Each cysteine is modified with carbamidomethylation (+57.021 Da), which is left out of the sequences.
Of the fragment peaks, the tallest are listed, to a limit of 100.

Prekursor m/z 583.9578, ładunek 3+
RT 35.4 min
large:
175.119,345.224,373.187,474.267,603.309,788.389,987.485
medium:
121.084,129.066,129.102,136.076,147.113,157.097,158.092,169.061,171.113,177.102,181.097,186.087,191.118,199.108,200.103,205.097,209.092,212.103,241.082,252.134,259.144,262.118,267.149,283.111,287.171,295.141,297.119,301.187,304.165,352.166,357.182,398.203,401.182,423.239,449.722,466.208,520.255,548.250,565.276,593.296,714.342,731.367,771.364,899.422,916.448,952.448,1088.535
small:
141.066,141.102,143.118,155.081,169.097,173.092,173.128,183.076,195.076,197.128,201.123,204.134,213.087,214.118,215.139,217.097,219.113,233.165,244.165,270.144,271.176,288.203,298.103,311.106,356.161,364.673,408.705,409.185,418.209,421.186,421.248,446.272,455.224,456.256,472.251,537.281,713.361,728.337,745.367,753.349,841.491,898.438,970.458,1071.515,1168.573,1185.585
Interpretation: VGFFNPTAQGQEEGLR (0.98)
Chemical formula: C77H116N22O25
Mass error: +1.9 ppm
Explained intensity: 70%
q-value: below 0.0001
Source protein: Small ribosomal subunit protein bS16 (rpsP, B6EGB9)
Location: 50-65
Order taken from the database: V1-G2, F4-N5
Ions assigned: y1 +R = 175.119, y2 +L = 288.203, y3 +G = 345.224, y4 +E = 474.267, y5 +E = 603.309, y6 +Q = 731.367, y7 +G = 788.389, y8 +Q = 916.448, y9 +A = 987.485, y10 +T = 1088.535, y11 +P = 1185.585, y11++ = 593.296, b2 +VG = 157.097, b3 +F = 304.165, b5 +FN = 565.276, y1-NH3 = 158.092, y2-NH3 = 271.176, y4-H2O = 456.256, y6-H2O = 713.361, y6-NH3 = 714.342, y6-H2O++ = 357.182, y7-NH3 = 771.364, y8-H2O = 898.438, y8-NH3 = 899.422, y8-H2O++ = 449.722, y9-NH3 = 970.458, y10-NH3 = 1071.515, b5-NH3 = 548.250, b7-H2O = 745.367, a2 = 129.102, a5 = 537.281, int GL-CO = 143.118, int TA-H2O = 155.081, int GL = 171.113, int TA = 173.092, int GF-CO = 177.102, int PT-H2O = 181.097, int QG = 186.087, int PT = 199.108, int AQ = 200.103, int GF = 205.097, int NP = 212.103, int PTA-H2O = 252.134, int FN = 262.118, int FF-CO = 267.149, int PTA = 270.144, int FF = 295.141, int GFF = 352.166, int PTAQ = 398.203, int FFN = 409.185, int PTAQG = 455.224, int GFFN = 466.208

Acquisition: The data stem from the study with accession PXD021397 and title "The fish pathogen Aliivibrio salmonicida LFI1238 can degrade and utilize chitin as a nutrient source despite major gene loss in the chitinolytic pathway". Sample: Aliivibrio salmonicida LFI1238. Experimental condition: strain: LFI1238; medium: minimal medium with 1% beta-chitin as sole carbon source; time: mid-exponential phase. For digestion, trypsin was used. Spectra were acquired by HCD fragmentation; the instrument was Q Exactive.